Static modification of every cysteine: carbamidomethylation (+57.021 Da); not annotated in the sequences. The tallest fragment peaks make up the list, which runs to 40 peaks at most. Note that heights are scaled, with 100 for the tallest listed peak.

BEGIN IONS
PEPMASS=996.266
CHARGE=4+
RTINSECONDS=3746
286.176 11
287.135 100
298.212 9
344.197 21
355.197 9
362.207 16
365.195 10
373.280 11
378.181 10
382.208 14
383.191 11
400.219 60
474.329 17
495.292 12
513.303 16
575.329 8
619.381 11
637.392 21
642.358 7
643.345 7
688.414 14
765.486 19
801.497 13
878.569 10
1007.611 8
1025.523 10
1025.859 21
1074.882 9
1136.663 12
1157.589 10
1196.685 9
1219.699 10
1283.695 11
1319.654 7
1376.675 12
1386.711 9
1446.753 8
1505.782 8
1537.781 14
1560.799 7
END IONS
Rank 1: NTALLFTFPLINHLINNNQDQNYM[Oxidation]EEIKYTLLK
Est. probability: 0.90
Could also be: none found
Mods: oxidation on M24 | Chemical formula: C181H281N45O54S | Intensity explained: 84% | Bond coverage: 14 of 32 | Protein match: Exported protein, putative phage protein (VSAL_I1922, B6EGM7) | Position in protein: 327-359 | Species: Aliivibrio salmonicida | Residues whose order the peaks leave open: N1-A3, F6-F8, P9-Q21, L31-K33
Fragment ions:
m/z 373.280: y3 +LLK
m/z 474.329: y4 +T
m/z 637.392: y5 +Y
m/z 765.486: y6 +K
m/z 878.569: y7 +I
m/z 1007.611: y8 +E
m/z 1136.663: y9 +E
m/z 1283.695: y10 +M[Oxidation]
m/z 1446.753: y11 +Y
m/z 1560.799: y12 +N
m/z 1537.781: y25++
m/z 1025.523: y25+++
m/z 287.135: b3 +NTA
m/z 400.219: b4 +L
m/z 513.303: b5 +L
m/z 619.381: y5-H2O
m/z 1219.699: y10-CH4SO
m/z 1505.782: y25-CH4SO++
m/z 382.208: b4-H2O
m/z 383.191: b4-NH3
m/z 495.292: b5-H2O
m/z 643.345: b6-NH3
m/z 286.176: int TAL
m/z 298.212: int ALL
m/z 344.197: int LFT-H2O
m/z 362.207: int LFT
m/z 365.195: int INH
m/z 575.329: int PLINH
m/z 688.414: int PLINHL
m/z 1025.859: y25+++ isotope

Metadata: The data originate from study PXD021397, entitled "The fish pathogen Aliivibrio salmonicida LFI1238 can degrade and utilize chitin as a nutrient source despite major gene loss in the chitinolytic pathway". Organism of origin: Aliivibrio salmonicida LFI1238. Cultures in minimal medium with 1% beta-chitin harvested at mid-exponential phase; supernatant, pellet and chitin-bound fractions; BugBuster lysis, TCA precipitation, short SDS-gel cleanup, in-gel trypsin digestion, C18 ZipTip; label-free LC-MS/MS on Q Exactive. Conditions of this sample: strain: LFI1238; medium: minimal medium with 1% beta-chitin as sole carbon source; time: mid-exponential phase. Protease: trypsin. The fragmentation method was HCD, and the measurements were made on Q Exactive.